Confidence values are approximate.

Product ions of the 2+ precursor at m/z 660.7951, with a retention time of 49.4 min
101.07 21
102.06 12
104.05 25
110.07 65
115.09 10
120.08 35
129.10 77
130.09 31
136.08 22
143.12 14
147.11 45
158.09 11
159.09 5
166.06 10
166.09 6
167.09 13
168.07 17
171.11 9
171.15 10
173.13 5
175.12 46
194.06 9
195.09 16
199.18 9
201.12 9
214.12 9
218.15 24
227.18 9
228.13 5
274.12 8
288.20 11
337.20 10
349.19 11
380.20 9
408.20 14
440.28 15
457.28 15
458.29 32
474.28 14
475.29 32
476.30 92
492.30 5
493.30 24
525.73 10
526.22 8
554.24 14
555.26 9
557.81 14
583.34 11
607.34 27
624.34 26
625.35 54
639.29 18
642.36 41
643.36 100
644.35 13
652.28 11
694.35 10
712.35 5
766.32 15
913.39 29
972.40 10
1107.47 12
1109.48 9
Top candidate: (carb)-GIGHFC(cam)QEMAK, probability 0.99
Elemental formula: C55H85N17O17S2; Theoretical neutral mass: 1319.5751 Da; From protein: Serine dehydratase-like (SDSL, Q96GA7); Residues: 51-61; Taxon: Homo sapiens; Observed mass: 1319.576 Da
Ion assignments: 147.11 y1 +K, 218.15 y2 +A, 349.19 y3 +M, 766.32 y6 +C(cam)QE, 913.39 y7 +F, 525.73 y8 2+ +H, 1107.47 y9 +G, 554.24 y9 2+, 214.12 b2 +(carb)-GI, 408.20 b4 +GH, 555.26 b5 +F, 972.40 b8 +C(cam)QE, 129.10 y1-H2O, 130.09 y1-NH3, 201.12 y2-NH3, 380.20 a4, 652.28 parent-NH3 2+, 101.07 immonium Q, 102.06 immonium E, 104.05 immonium M, 110.07 immonium H, 120.08 immonium F

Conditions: The sample was obtained from Homo sapiens. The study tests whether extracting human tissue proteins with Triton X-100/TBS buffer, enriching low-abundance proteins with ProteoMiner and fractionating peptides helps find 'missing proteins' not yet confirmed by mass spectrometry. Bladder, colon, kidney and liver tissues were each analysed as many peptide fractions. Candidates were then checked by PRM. Digested with trypsin. Peptides were fragmented with HCD.